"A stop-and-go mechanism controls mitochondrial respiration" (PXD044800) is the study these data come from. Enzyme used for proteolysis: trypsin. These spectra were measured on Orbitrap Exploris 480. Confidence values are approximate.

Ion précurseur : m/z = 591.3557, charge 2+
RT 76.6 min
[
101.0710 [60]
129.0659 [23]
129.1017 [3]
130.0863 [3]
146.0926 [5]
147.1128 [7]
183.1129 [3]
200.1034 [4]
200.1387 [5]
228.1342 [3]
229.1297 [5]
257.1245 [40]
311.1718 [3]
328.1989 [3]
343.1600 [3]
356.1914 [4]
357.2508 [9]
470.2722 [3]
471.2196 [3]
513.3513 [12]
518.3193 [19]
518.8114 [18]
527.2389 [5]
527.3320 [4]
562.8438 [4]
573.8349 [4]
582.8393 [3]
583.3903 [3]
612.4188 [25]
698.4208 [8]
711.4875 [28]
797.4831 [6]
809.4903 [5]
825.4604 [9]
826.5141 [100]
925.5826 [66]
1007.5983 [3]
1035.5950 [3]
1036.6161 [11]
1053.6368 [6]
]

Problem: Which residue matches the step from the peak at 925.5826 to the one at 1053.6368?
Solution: A gap of 128.0542 fits glutamine (Q), residue mass 128.0586.

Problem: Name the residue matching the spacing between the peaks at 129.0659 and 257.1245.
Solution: Observed difference: 128.0586. Matching residue: glutamine (Q). Residue mass: 128.0586.

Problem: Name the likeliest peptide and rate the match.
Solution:
* GAQVDVVRPLK (prob. 99%)

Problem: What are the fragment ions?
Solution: [(147.1128, "y1"), (357.2508, "y3"), (513.3513, "y4"), (612.4188, "y5"), (711.4875, "y6"), (826.5141, "y7"), (925.5826, "y8"), (1053.6368, "y9"), (562.8438, "y10²⁺"), (129.0659, "b2"), (257.1245, "b3"), (356.1914, "b4"), (471.2196, "b5"), (825.4604, "b8"), (1035.5950, "b10"), (129.1017, "y1-H2O"), (130.0863, "y1-NH3"), (809.4903, "y7-NH3"), (1036.6161, "y9-NH3"), (518.3193, "y9-H2O²⁺"), (518.8114, "y9-NH3²⁺"), (101.0710, "a2"), (229.1297, "a3"), (328.1989, "a4"), (1007.5983, "a10"), (582.8393, "parent-NH3²⁺"), (200.1034, "AQ internal"), (200.1387, "QV-CO internal"), (228.1342, "QV internal"), (343.1600, "QVD internal"), (470.2722, "DVVR internal")]

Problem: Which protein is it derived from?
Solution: Alanine--glyoxylate aminotransferase 1 (AGX1, P43567), residues 109 to 119.

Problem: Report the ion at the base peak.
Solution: At m/z 826.5141: y7, corresponding to the last 7 residues (DVVRPLK), charge 1+.

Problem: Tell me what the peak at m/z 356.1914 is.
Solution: That peak, m/z 356.1914, is b4: the first 4 residues (GAQV), charge 1+.

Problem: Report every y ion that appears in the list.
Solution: y1, y3, y4, y5, y6, y7, y8, y9 and y10.